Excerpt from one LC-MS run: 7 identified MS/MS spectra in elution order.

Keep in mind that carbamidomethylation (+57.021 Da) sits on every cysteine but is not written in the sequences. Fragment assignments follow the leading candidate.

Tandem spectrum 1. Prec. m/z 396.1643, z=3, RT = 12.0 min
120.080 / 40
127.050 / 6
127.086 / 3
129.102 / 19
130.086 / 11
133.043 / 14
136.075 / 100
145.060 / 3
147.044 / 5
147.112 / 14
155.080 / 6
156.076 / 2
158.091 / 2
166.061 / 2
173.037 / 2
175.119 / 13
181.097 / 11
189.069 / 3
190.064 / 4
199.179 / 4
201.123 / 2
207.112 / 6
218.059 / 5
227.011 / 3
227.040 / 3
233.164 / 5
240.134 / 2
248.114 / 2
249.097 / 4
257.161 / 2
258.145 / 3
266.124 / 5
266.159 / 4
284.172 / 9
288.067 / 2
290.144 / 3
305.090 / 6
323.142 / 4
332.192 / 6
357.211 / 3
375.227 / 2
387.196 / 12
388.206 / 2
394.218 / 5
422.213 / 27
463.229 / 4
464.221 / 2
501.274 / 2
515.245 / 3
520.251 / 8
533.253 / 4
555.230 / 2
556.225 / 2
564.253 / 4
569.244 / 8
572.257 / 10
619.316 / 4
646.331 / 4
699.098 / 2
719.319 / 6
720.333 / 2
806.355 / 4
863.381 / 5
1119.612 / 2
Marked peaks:
147.11 y1 +K
284.17 y2 +H
572.26 y4 +CQ
719.32 y5 +F
806.36 y6 +S
863.38 y7 +G
129.10 y1-18
130.09 y1-17
266.16 y2-18
394.22 y3-18
555.23 y4-17
127.05 int(GS-18)
145.06 int(GS)
190.06 int(CG-28)
218.06 int(CG)
266.12 int(QH)
305.09 int(CGS)
120.08 Imm-F
133.04 Imm-C(cam)
136.08 Imm-Y
Ranked matches:
1) YCGSFCQHK | very strong

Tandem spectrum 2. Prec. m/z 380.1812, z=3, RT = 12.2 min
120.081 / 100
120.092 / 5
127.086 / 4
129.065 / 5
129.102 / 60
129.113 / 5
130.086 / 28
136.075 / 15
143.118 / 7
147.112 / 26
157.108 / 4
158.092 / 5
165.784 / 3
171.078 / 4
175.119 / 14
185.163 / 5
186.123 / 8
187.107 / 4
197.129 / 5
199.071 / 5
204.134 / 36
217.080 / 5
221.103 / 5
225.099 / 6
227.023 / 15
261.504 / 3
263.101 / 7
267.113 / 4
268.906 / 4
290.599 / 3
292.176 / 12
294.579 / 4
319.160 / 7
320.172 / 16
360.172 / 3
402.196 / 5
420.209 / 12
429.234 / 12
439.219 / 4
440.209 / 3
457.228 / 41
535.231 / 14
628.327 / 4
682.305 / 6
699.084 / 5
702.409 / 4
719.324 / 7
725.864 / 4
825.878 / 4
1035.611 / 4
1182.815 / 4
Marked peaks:
147.11 y1 +K
204.13 y2 +G
319.16 y3 +D
420.21 y4 +T
535.23 y5 +D
682.31 y6 +F
320.17 b2 +RY
457.23 b3 +H
719.32 b5 +FD
360.17 b5(2+)
129.10 y1-18
130.09 y1-17
186.12 y2-18
187.11 y2-17
402.20 y4-18
439.22 b3-18
440.21 b3-17
129.11 a1
292.18 a2
429.23 a3
199.07 int(DT-18)
217.08 int(DT)
263.10 int(FD)
120.08 Imm-F
136.08 Imm-Y
Ranked matches:
1) RYHFDTDGK | very strong

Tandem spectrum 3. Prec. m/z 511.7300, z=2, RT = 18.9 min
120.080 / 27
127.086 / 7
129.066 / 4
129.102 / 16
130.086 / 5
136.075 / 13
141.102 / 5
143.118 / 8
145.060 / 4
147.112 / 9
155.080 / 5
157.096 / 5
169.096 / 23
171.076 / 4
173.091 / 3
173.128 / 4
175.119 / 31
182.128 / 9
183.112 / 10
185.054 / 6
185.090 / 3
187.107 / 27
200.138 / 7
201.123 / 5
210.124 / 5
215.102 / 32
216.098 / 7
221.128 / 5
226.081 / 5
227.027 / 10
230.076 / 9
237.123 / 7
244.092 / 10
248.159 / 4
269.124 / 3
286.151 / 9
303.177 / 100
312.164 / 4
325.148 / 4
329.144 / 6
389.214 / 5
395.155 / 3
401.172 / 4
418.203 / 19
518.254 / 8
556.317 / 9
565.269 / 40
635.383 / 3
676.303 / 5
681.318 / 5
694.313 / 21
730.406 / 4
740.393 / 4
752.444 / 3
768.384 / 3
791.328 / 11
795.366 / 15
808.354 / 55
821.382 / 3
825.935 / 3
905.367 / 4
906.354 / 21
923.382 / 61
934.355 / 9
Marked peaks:
175.12 y1 +R
303.18 y2 +Q
418.20 y3 +D
565.27 y4 +F
694.31 y5 +E
808.35 y6 +N
923.38 y7 +D
215.10 b2 +VD
329.14 b3 +N
286.15 y2-17
676.30 y5-18
791.33 y6-17
905.37 y7-18
906.35 y7-17
187.11 a2
216.10 int(NE-28)
226.08 int(NE-18)
230.08 int(DN)
244.09 int(NE)
120.08 Imm-F
Ranked matches:
1) VDNEFDQR | very strong

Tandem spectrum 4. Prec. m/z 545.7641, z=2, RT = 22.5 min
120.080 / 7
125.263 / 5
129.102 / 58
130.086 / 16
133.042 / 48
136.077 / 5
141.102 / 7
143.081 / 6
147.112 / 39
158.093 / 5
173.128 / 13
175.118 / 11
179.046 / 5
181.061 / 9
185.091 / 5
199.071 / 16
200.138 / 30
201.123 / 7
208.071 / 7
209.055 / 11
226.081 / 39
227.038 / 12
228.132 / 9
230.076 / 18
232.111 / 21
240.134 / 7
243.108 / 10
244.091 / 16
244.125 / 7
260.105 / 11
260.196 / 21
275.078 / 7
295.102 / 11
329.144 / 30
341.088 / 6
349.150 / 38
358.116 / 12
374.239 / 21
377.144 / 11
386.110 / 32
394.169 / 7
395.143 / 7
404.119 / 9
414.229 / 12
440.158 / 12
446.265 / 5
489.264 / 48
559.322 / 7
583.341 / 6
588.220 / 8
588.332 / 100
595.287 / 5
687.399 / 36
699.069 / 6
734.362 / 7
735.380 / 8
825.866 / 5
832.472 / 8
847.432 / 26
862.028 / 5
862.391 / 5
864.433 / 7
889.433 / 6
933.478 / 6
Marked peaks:
147.11 y1 +K
260.20 y2 +I
374.24 y3 +N
489.26 y4 +D
588.33 y5 +V
687.40 y6 +V
847.43 y7 +C
244.09 b2 +EN
404.12 b3 +C
129.10 y1-18
130.09 y1-17
226.08 b2-18
386.11 b3-18
200.14 int(NI-28)
228.13 int(NI)
230.08 int(DN)
232.11 int(CV-28)
260.11 int(CV)
275.08 int(NC)
329.14 int(VDN)
133.04 Imm-C(cam)
Ranked matches:
1) ENCVVDNIK | very strong

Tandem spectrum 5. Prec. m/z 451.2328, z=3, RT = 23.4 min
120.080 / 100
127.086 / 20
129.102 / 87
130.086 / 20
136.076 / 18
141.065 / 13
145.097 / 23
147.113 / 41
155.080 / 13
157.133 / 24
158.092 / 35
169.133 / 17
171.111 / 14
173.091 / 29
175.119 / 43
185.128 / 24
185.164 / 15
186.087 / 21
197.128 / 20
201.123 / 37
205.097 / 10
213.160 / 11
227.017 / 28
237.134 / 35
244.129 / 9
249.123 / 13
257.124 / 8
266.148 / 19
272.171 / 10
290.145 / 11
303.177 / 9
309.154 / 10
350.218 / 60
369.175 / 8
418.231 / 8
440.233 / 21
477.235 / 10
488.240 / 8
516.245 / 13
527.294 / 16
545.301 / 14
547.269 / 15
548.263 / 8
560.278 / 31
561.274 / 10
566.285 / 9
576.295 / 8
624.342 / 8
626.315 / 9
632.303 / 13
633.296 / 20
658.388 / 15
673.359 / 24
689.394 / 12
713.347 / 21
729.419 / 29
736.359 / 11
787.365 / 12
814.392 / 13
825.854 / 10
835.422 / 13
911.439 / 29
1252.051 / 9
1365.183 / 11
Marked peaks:
175.12 y1 +R
303.18 y2 +Q
440.23 y3 +H
626.32 y4 +W
713.35 y5 +S
814.39 y6 +T
911.44 y7 +P
186.09 b2 +NA
257.12 b3 +A
158.09 a2
Ranked matches:
1) NAALAPTSWHQR | very strong

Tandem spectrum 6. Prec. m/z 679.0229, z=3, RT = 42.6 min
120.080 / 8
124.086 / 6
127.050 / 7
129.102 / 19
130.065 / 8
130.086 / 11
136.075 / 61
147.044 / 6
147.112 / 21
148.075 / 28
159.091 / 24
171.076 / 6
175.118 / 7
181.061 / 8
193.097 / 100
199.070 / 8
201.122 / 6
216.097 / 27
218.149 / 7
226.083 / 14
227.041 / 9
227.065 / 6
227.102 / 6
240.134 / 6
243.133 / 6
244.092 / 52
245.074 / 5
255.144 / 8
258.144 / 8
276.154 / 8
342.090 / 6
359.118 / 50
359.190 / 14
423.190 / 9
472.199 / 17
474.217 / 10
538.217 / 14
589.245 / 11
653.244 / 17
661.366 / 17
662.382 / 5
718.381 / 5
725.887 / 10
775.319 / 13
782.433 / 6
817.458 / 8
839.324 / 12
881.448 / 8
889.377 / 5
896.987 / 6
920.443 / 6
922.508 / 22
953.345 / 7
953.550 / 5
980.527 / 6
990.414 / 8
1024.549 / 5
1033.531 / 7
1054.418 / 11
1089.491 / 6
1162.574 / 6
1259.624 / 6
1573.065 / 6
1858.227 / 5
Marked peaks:
175.12 y1 +R
922.51 y9
661.37 y13(2+)
725.89 y14(2+) +E
782.43 y15(2+) +L
244.09 b2 +NE
359.12 b3 +D
472.20 b4 +L
255.14 y2-17
226.08 b2-18
227.07 b2-17
342.09 b3-17
216.10 a2
Ranked matches:
1) NEDLLEVGSRPGPASQLPR | strong

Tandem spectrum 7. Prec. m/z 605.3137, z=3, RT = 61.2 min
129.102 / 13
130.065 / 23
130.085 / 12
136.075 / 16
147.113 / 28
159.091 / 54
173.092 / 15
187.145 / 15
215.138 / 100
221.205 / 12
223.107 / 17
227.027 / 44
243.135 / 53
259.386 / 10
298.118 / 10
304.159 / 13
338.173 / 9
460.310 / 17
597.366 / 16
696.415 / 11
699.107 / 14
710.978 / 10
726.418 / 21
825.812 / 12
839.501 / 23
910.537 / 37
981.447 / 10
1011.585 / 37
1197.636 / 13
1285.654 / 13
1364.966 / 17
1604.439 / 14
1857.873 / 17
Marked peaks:
147.11 y1 +K
187.15 y3(2+) +LL
460.31 y4 +S
597.37 y5 +H
726.42 y6 +E
839.50 y7 +I
910.54 y8 +A
1011.59 y9 +T
243.14 b2 +LE
129.10 y1-18
130.09 y1-17
215.14 a2
173.09 int(TA)
159.09 Imm-W
Ranked matches:
1) LEEASSWTAIEHSLLK | very strong

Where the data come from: Source organism: Homo sapiens. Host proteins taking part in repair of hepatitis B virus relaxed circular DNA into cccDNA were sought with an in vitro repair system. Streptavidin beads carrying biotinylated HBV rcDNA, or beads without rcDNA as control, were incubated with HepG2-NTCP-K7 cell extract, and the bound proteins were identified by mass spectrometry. Recorded for this sample: strain: HepG2-NTCP-K7; material: cell extract; time: 5 min; extract: streptavidin bead pull-down, urea elution. Protein digestion was performed with trypsin. The instrument was Orbitrap Exploris 480, and the fragmentation method was HCD.